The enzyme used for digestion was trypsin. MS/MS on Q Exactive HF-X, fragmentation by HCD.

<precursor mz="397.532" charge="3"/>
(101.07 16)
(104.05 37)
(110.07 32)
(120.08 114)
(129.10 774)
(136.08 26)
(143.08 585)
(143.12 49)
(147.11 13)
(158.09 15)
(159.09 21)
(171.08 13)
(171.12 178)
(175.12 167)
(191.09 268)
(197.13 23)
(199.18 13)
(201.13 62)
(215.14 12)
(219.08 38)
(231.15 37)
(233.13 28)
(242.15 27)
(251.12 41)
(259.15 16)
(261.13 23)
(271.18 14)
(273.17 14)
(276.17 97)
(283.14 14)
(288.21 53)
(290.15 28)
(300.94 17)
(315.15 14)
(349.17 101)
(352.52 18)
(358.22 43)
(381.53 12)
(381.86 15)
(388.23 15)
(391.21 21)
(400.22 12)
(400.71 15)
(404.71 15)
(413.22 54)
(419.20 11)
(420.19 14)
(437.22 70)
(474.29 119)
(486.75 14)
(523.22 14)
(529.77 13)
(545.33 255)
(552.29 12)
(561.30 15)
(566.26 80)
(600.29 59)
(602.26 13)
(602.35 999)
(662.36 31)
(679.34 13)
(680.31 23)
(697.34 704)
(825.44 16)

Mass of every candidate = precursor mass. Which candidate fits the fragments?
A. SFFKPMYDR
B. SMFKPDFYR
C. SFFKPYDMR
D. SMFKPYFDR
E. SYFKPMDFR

D fits best. b and y ions matched: 2 for A, 8 for B, 1 for C, 10 for D and 2 for E.

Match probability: 0.99
Fragment assignments:
y1	175.12
y2	290.15
y3	437.22
y4	600.29
y5	697.34
y5^2	349.17
y6	825.44
y6^2	413.22
y7^2	486.75
b2	219.08
y1-NH3	158.09
y3-NH3	420.19
y5-NH3	680.31
y6-NH3^2	404.71
a2	191.09
imm. M	104.05
imm. F	120.08
imm. Y	136.08